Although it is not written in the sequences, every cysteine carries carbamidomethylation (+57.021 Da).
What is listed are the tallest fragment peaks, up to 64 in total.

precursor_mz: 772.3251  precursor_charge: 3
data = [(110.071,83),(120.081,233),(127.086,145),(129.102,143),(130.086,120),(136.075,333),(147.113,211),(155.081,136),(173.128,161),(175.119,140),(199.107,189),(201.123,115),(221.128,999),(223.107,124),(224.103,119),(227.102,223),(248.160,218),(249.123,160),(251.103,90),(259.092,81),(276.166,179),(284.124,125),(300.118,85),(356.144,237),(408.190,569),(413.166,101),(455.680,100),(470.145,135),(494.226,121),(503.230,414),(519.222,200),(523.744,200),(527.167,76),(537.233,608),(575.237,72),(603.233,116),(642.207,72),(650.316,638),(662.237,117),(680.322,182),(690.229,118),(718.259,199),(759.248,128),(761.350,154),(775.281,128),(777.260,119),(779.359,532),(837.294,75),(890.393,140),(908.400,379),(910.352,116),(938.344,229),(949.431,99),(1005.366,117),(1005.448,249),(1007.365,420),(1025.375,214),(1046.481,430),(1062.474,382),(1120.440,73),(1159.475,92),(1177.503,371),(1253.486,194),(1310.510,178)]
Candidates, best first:
- TFGCHDGYSLDGPEEIECTK (prob. 0.99)
Modifications: only the fixed ones; Calculated mass: 2313.9518 Da; Error: +0.7 ppm; Backbone bonds with an ion: 16 of 19; Source protein: Beta-2-glycoprotein 1 (APOH, P02749); Observed mass: 2313.953 Da; Order taken from the database: T1-F2, G3-H5
Ions assigned:
mz,ion
147.113,y1
248.160,y2
408.190,y3
537.233,y4
650.316,y5
779.359,y6
908.400,y7
1005.448,y8
503.230,y8++
1062.474,y9
1177.503,y10
249.123,b2
603.233,b5
718.259,b6
775.281,b7
938.344,b8
1025.375,b9
1253.486,b11
1310.510,b12
129.102,y1-H2O
130.086,y1-NH3
519.222,y4-H2O
761.350,y6-H2O
890.393,y7-H2O
494.226,y8-H2O++
1007.365,b9-H2O
1120.440,b10-H2O
221.128,a2
575.237,a5
910.352,a8
127.086,internal-GP-CO
155.081,internal-GP
173.128,internal-SL-CO
199.107,internal-PE-CO
201.123,internal-SL
223.107,internal-YS-CO
227.102,internal-PE
251.103,internal-YS
259.092,internal-EE
284.124,internal-GPE
356.144,internal-PEE
413.166,internal-GPEE
470.145,internal-GCHD
110.071,immonium H
120.081,immonium F
136.075,immonium Y

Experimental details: The biological source of the sample is Homo sapiens. Proteins from tissues or cells fractionated by SDS-PAGE (gel bands) or tryptic peptides fractionated by basic pH reversed-phase chromatography; fractions analysed by LC-MS/MS on LTQ Orbitrap Velos or Elite with high-resolution MS and MS/MS. Sample conditions: clinical group: histologically normal; time: adult; material: gallbladder; extract: basic reversed-phase peptide fractionation; method: basic reversed-phase fractionation, LTQ Orbitrap Elite; fraction: 23. Fragmented by HCD.